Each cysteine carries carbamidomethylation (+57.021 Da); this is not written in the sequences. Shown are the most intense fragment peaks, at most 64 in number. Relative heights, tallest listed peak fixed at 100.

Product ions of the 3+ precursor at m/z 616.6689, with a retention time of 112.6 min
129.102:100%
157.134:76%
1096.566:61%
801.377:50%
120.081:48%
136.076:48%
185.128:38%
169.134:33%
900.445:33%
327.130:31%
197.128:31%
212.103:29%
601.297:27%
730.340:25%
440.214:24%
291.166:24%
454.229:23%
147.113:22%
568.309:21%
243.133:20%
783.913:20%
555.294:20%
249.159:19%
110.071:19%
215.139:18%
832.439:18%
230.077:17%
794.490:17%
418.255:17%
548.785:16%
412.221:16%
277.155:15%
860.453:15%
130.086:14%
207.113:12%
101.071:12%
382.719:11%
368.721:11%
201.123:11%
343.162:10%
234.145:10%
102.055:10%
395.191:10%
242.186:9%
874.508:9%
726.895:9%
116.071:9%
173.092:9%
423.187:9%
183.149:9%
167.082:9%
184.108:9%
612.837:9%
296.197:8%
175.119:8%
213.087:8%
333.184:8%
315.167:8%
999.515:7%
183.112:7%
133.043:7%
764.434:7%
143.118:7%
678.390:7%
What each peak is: y1+ +K = 147.113 | y2+ +S = 234.145 | y3+ +G = 291.166 | y4+ +Y = 454.229 | y5+ +F = 601.297 | y6+ +E = 730.340 | y7+ +A = 801.377 | y8+ +V = 900.445 | y9+ +V = 999.515 | y10+ +P = 1096.566 | y10++ = 548.785 | y11++ +K = 612.837 | y13++ +N(+0.98)L = 726.895 | y14++ +N = 783.913 | y15++ +P = 832.439 | y15+++ = 555.294 | b2+ +LA = 185.128 | y1-H2O+ = 129.102 | y1-NH3+ = 130.086 | a2+ = 157.134 | internal PV-CO = 169.134 | internal PN-CO = 184.108 | internal PV = 197.128 | internal PN = 212.103 | internal NN(+0.98) = 230.077 | internal LK = 242.186 | internal PVV = 296.197 | internal PNN(+0.98) = 327.130 | internal NN(+0.98)L = 343.162 | internal PNN(+0.98)L = 440.214 | internal PNN(+0.98)LK = 568.309 | E immonium = 102.055 | F immonium = 120.081 | Y immonium = 136.076
Candidates, best first:
#1 LAPNN(+0.98)LKPVVAEFYGSK (prob. 85%)
#2 LAPN(+0.98)NLKPVVAEFYGSK (prob. 15%)
The doubt is over which residue is modified.
PTMs: deamidation on N5
Theoretical neutral mass: 1846.9829 Da
Precursor mass error: +1.1 ppm
Explained intensity: 73%
Protein: Serotransferrin (TF, P02787)
Location: 91-107
Observed mass: 1846.985 Da
Order not shown by the fragments: L1-A2, N5-L6

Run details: The sample originates from Homo sapiens. Culture supernatants and isolated exosomes from mock- or RSV-infected epithelial cells; quantitative shotgun proteomics on a Q Exactive. Tandem mass spectra were obtained by HCD.